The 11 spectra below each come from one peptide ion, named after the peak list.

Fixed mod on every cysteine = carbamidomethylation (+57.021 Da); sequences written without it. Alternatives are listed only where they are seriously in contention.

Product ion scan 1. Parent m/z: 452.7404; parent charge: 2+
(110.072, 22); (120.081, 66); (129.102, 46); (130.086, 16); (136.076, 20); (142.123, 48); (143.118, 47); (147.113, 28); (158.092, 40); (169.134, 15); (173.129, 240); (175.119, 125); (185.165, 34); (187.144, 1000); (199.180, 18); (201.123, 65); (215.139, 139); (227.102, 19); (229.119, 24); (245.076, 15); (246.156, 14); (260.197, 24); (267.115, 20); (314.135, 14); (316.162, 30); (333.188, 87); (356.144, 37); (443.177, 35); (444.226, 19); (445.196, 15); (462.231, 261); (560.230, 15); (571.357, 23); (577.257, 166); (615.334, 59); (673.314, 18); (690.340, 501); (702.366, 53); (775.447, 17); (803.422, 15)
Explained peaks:
mz,ion
175.119,y(1)
246.156,y(2)
333.188,y(3)
462.231,y(4)
577.257,y(5)
690.340,y(6)
803.422,y(7)
215.139,b(2)
158.092,y(1)-NH3
316.162,y(3)-NH3
560.230,y(5)-NH3
673.314,y(6)-NH3
187.144,a(2)
444.226,p-NH3^2
201.123,internal LD-CO
229.119,internal LD
245.076,internal DE
Candidates, best first:
1. TILDESAR [near certain, 99%]
Elemental formula: C37H65N11O15

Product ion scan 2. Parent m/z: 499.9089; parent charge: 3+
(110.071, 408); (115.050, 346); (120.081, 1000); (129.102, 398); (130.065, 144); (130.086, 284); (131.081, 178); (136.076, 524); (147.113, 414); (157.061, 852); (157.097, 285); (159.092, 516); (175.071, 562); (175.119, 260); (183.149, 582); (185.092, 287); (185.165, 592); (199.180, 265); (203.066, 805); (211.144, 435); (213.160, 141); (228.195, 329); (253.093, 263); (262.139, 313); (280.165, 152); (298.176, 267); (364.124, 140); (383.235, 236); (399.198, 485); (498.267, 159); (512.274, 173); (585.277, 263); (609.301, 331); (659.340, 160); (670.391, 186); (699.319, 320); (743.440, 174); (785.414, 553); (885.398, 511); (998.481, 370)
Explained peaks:
mz,ion
147.113,y(1)
262.139,y(2)
399.198,y(3)
585.277,y(4)
699.319,y(5)
885.398,y(6)
998.481,y(7)
203.066,b(2)
129.102,y(1)-H2O
130.086,y(1)-NH3
175.071,a(2)
280.165,internal SPL-H2O
298.176,internal SPL
110.071,Imm-H
159.092,Imm-W
Candidates, best first:
1. SDSPLLWNWHDK [near certain, 99%]
Elemental formula: C69H96N18O20

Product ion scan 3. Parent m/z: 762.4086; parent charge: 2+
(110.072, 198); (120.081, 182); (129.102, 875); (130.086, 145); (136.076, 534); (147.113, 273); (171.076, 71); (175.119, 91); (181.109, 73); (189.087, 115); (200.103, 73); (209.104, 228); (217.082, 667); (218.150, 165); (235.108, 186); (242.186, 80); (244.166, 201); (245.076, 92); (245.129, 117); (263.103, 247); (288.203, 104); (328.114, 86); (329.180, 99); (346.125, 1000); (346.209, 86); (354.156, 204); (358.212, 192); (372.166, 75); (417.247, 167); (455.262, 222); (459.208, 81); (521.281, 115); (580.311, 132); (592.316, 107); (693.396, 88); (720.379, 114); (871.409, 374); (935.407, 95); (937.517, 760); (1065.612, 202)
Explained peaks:
mz,ion
147.113,y(1)
218.150,y(2)
346.209,y(3)
417.247,y(4)
580.311,y(5)
693.396,y(6)
937.517,y(8)
1065.612,y(9)
217.082,b(2)
346.125,b(3)
459.208,b(4)
129.102,y(1)-H2O
130.086,y(1)-NH3
329.180,y(3)-NH3
328.114,b(3)-H2O
189.087,a(2)
200.103,internal AQ
235.108,internal YA
242.186,internal IK
245.076,internal DE
245.129,internal PF
358.212,internal PFL
521.281,internal PFLY
592.316,internal PFLYA
120.081,Imm-F
136.076,Imm-Y
Candidates, best first:
1. TDEIKPFLYAQAK [near certain, 99%]
Elemental formula: C71H110N16O21

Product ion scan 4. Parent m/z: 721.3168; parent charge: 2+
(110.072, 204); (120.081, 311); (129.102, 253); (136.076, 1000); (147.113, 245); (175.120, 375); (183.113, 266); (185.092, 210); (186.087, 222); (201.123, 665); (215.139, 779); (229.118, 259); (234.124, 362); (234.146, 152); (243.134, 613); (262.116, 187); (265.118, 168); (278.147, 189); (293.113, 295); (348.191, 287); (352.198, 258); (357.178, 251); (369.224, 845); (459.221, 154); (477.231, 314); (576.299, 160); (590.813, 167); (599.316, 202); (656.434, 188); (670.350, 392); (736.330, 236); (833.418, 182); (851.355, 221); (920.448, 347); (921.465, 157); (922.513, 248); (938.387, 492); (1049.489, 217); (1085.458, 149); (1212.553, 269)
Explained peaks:
mz,ion
147.113,y(1)
234.146,y(2)
348.191,y(3)
477.231,y(4)
576.299,y(5)
736.330,y(6)
851.355,y(7)
938.387,y(8)
1085.458,y(9)
243.134,b(2)
357.178,b(3)
129.102,y(1)-H2O
459.221,y(4)-H2O
215.139,a(2)
120.081,Imm-F
Candidates, best first:
1. LENFSDCVENSK [near certain, 99%]
Elemental formula: C59H92N16O24S

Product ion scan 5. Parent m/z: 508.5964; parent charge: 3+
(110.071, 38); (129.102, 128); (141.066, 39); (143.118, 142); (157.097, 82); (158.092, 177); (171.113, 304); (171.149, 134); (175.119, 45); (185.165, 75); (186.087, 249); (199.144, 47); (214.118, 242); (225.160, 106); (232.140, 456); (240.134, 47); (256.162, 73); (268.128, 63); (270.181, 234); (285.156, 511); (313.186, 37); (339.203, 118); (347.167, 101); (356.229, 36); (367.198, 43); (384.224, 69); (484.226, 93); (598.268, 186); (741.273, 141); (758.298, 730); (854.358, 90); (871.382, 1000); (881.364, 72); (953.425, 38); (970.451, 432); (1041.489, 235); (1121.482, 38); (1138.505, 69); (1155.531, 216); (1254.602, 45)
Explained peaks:
mz,ion
175.119,y(1)
232.140,y(2)
347.167,y(3)
484.226,y(4)
598.268,y(5)
758.298,y(6)
871.382,y(7)
970.451,y(8)
1041.489,y(9)
1155.531,y(10)
1254.602,y(11)
171.113,b(2)
270.181,b(3)
158.092,y(1)-NH3
741.273,y(6)-NH3
854.358,y(7)-NH3
953.425,y(8)-NH3
1138.505,y(10)-NH3
143.118,a(2)
129.102,internal GV-CO
157.097,internal GV
171.149,internal VV-CO
186.087,internal NA
199.144,internal VV
214.118,internal VN
285.156,internal VNA
313.186,internal VVN
384.224,internal VVNA
110.071,Imm-H
Candidates, best first:
1. LGVVNAVICNHDGR [near certain, 99%]
Elemental formula: C63H106N22O20S

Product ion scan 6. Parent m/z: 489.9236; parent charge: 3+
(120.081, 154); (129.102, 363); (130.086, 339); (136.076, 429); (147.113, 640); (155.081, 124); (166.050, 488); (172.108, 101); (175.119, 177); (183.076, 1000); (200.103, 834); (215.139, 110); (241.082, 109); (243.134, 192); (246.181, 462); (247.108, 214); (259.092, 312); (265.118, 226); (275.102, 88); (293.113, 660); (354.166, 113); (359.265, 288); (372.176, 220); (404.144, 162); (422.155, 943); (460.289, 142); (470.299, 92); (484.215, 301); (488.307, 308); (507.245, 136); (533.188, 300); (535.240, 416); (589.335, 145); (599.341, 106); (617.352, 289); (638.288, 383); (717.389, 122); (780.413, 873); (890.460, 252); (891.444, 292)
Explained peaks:
mz,ion
175.119,y(1)
460.289,y(4)
589.335,y(5)
717.389,y(6)
484.215,b(4)
638.288,b(6)
Candidates, best first:
1. DRPDPGLQEATIR [very likely, 90%]
Elemental formula: C61H102N20O22

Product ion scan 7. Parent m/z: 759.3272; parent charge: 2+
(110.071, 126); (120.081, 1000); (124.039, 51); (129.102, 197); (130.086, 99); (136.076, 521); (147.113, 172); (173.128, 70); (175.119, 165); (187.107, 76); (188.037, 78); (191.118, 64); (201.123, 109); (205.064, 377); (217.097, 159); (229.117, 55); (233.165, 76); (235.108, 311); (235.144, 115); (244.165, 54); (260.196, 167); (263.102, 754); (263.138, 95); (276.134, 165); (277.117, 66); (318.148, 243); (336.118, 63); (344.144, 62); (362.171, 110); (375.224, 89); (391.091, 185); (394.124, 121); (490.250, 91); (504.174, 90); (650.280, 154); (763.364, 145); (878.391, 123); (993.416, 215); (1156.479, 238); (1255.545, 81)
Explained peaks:
mz,ion
147.113,y(1)
260.196,y(2)
375.224,y(3)
490.250,y(4)
650.280,y(5)
763.364,y(6)
878.391,y(7)
993.416,y(8)
1156.479,y(9)
1255.545,y(10)
263.102,b(2)
362.171,b(3)
129.102,y(1)-H2O
130.086,y(1)-NH3
235.108,a(2)
201.123,internal DL-CO
229.117,internal DL
235.144,internal VY-CO
263.138,internal VY
344.144,internal DDL
391.091,internal CDD
394.124,internal YDD
504.174,internal DDLC
120.081,Imm-F
136.076,Imm-Y
Candidates, best first:
1. FDVYDDLCDDLK [near certain, 99%]
Elemental formula: C66H96N14O25S

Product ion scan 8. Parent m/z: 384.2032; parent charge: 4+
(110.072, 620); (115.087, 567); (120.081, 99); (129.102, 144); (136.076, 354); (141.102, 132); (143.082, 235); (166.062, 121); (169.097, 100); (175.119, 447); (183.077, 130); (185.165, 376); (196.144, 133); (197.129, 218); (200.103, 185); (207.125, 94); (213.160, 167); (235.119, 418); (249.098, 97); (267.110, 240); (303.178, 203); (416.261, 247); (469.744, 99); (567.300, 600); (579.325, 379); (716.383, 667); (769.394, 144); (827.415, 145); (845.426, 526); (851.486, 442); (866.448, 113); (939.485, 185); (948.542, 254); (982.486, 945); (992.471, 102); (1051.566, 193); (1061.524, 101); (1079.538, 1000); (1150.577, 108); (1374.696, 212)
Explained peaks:
mz,ion
175.119,y(1)
303.178,y(2)
416.261,y(3)
579.325,y(4)
716.383,y(5)
845.426,y(6)
982.486,y(7)
1079.538,y(8)
1150.577,y(9)
143.082,b(2)
827.415,y(6)-H2O
1061.524,y(8)-H2O
1374.696,y(11)-NH3
115.087,a(2)
141.102,internal AP-CO
169.097,internal AP
200.103,internal AQ
207.125,internal PH-CO
235.119,internal PH
249.098,internal HE-H2O
267.110,internal HE
110.072,Imm-H
136.076,Imm-Y
Candidates, best first:
1. AAQLAPHEHYIQR [near certain, 99%]
Elemental formula: C68H104N22O19

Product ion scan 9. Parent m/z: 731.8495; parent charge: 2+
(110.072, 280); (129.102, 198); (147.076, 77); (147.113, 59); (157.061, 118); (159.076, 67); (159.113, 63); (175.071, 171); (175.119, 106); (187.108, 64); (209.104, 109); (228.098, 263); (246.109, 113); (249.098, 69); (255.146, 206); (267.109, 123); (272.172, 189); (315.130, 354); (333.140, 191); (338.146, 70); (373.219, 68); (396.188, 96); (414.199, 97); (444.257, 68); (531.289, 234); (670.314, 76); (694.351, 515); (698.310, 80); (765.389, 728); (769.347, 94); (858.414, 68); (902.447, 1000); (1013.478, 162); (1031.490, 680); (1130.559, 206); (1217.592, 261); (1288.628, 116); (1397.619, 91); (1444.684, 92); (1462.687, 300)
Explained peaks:
mz,ion
175.119,y(1)
272.172,y(2)
373.219,y(3)
444.257,y(4)
531.289,y(5)
694.351,y(6)
765.389,y(7)
902.447,y(8)
1031.490,y(9)
1130.559,y(10)
1217.592,y(11)
1288.628,y(12)
175.071,b(2)
246.109,b(3)
333.140,b(4)
698.310,b(7)
769.347,b(8)
255.146,y(2)-NH3
1013.478,y(9)-H2O
157.061,b(2)-H2O
228.098,b(3)-H2O
315.130,b(4)-H2O
414.199,b(5)-H2O
147.076,a(2)
670.314,a(7)
1462.687,p
159.076,internal SA
159.113,internal SV-CO
187.108,internal SV
209.104,internal HA
249.098,internal EH-H2O
267.109,internal EH
338.146,internal EHA
110.072,Imm-H
Candidates, best first:
1. SSASVEHAYSATPR [near certain, 99%]
Elemental formula: C61H95N19O23

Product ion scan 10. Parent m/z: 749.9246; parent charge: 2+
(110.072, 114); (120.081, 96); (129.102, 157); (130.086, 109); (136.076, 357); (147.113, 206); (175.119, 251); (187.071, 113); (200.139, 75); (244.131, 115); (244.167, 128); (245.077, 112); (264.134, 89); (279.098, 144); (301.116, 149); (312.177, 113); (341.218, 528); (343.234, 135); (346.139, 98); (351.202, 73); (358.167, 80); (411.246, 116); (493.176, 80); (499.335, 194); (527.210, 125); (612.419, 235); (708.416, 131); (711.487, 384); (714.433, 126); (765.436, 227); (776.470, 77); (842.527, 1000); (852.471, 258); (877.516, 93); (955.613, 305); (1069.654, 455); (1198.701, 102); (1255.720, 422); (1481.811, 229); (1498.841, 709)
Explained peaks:
mz,ion
147.113,y(1)
343.234,y(3)
499.335,y(4)
612.419,y(5)
711.487,y(6)
842.527,y(7)
955.613,y(8)
1069.654,y(9)
1198.701,y(10)
1255.720,y(11)
244.131,b(3)
129.102,y(1)-H2O
130.086,y(1)-NH3
527.210,b(6)-NH3
1498.841,p
187.071,internal GE
301.116,internal GEN
Candidates, best first:
1. SGVGENIMVIRPVK [near certain, 99%]
Elemental formula: C65H115N19O19S

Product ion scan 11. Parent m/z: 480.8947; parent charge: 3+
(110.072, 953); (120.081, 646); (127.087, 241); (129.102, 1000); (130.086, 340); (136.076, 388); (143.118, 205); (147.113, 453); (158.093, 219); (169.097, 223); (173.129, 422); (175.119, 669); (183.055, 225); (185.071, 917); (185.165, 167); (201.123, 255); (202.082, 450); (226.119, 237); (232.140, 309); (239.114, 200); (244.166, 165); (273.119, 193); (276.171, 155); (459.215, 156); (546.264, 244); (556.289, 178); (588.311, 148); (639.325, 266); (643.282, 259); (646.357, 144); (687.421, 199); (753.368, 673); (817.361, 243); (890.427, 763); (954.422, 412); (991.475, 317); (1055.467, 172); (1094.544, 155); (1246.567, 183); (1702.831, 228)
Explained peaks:
mz,ion
175.119,y(1)
556.289,y(4)
817.361,y(6)
954.422,y(7)
1055.467,y(8)
201.123,b(2)
158.093,y(1)-NH3
639.325,y(5)-CH4SO
753.368,y(6)-CH4SO
890.427,y(7)-CH4SO
991.475,y(8)-CH4SO
173.129,a(2)
273.119,internal SNA
110.072,Imm-H
120.081,Imm-F
136.076,Imm-Y
Candidates, best first:
1. ISNATHNM(+15.99)FAYR [near certain, 99%]
Elemental formula: C62H93N19O19S

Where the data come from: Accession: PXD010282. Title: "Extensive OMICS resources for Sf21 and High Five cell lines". Species in the dataset: Spodoptera frugiperda and Trichoplusia ni. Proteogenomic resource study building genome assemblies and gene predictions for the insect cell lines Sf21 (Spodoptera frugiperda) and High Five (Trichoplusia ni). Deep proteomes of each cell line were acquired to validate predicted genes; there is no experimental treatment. Digestion was done with trypsin. Fragments with a clear isotope pattern were recalculated as singly charged ions.